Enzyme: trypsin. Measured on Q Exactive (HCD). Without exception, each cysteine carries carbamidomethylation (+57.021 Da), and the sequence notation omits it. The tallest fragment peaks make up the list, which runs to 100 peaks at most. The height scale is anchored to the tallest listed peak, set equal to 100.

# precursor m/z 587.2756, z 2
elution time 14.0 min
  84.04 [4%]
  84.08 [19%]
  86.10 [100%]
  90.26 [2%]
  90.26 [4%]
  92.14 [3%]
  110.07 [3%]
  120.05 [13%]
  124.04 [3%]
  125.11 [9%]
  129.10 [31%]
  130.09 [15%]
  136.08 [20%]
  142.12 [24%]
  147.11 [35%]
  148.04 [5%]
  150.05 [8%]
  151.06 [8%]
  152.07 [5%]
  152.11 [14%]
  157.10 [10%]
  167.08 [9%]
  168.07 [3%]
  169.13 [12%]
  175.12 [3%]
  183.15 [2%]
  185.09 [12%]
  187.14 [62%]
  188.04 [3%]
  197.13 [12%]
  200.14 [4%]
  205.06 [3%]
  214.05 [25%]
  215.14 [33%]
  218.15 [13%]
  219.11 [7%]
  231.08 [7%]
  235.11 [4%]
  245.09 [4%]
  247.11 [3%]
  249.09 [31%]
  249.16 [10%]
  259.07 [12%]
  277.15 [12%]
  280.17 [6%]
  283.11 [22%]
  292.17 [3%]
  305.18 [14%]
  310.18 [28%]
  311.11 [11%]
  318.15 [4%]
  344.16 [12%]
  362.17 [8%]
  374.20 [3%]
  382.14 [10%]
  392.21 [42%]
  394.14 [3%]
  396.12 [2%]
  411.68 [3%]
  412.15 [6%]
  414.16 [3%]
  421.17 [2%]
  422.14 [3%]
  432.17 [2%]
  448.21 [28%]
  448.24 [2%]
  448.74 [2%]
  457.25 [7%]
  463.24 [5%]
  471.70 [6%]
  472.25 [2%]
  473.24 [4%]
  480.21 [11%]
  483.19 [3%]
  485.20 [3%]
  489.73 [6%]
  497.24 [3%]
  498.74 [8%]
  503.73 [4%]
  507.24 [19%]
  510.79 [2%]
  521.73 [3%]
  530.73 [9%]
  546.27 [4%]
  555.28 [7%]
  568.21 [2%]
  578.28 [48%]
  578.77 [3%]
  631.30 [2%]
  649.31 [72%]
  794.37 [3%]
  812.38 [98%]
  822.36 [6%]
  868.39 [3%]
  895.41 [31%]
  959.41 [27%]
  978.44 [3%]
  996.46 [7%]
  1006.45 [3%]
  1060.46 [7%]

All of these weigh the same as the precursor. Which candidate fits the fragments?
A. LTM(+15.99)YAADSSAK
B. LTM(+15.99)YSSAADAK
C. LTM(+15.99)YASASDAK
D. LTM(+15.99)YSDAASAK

Option A: LTM(+15.99)YAADSSAK. Matches (b and y ions) = 14 for A, 10 for B, 11 for C and 11 for D.

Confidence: 99%
Peaks accounted for: immonium K-NH3 (84.08), immonium L/I (86.10), y1-H2O (129.10), y1-NH3 (130.09), immonium Y (136.08), y1 (147.11), a2 (187.14), b2-H2O (197.13), y2-H2O (200.14), b2 (215.14), y2 (218.15), int(TM(+15.99)-H2O) (231.08), int(YA) (235.11), int(TM(+15.99)) (249.09), int(M(+15.99)Y-CO) (283.11), y3 (305.18), int(M(+15.99)Y) (311.11), b3-H2O (344.16), b3 (362.17), y4-H2O (374.20), int(M(+15.99)YA) (382.14), y4 (392.21), int(TM(+15.99)Y-H2O) (394.14), int(TM(+15.99)Y) (412.15), int(YAAD) (421.17), y9-CH4SO++ (448.21), y9-NH3++ (471.70), y9++ (480.21), int(TM(+15.99)YA) (483.19), y10-CH4SO++ (498.74), y5 (507.24), y10-H2O++ (521.73), y10++ (530.73), p-CH4SO++ (555.28), y6 (578.28), y7-H2O (631.30), y7 (649.31), y8-H2O (794.37), y8 (812.38), y9-CH4SO (895.41), y9 (959.41), y10-CH4SO (996.46), y10 (1060.46)